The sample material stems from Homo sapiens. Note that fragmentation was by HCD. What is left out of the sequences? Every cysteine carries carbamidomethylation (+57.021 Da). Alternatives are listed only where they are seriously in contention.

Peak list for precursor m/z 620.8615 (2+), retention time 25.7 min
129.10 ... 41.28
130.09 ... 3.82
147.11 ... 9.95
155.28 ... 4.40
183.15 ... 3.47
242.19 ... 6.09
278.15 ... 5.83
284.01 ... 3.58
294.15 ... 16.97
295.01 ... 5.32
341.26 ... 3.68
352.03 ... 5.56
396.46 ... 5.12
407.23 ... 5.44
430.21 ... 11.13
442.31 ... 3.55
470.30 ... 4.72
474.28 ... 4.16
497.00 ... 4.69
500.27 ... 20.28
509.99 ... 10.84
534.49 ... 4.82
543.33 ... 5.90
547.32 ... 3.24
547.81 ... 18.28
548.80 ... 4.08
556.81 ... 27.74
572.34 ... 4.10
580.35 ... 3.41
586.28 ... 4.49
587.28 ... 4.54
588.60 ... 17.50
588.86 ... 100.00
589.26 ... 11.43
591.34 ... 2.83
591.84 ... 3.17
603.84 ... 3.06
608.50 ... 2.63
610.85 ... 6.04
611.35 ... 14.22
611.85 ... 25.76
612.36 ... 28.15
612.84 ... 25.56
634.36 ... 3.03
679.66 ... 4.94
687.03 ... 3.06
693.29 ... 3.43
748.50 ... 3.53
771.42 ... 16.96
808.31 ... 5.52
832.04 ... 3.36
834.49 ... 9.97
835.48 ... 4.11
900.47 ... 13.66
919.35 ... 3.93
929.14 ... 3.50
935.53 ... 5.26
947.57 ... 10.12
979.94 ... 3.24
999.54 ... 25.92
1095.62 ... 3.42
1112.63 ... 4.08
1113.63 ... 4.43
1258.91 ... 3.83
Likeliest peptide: KIVEHQVLM[Oxidation]K
Match confidence: near certain
Mods: oxidation on M9
Formula: C55H97N15O15S
Calculated mass: 1239.7009 Da
Precursor mass error: +6.1 ppm
Explained intensity: 65%
Backbone bonds with an ion: 8 of 9
Source protein: Calcium/calmodulin-dependent protein kinase type IV (CAMK4, Q16566)
Stretches of unproven order: Q6-V7
Peak annotations:
129.10  y1-H2O
130.09  y1-NH3
147.11  y1
242.19  b2
294.15  y2
341.26  b3
407.23  y3
442.31  a4
470.30  b4
474.28  b8^2+
500.27  y8^2+
547.81  b9^2+
556.81  y9^2+
588.86  prec-CH4SO^2+
611.85  prec-H2O^2+
612.36  prec-NH3^2+
634.36  y5
771.42  y6
834.49  b7
900.47  y7
935.53  y8-CH4SO
947.57  b8
999.54  y8
1112.63  y9
1113.63  y9 isotope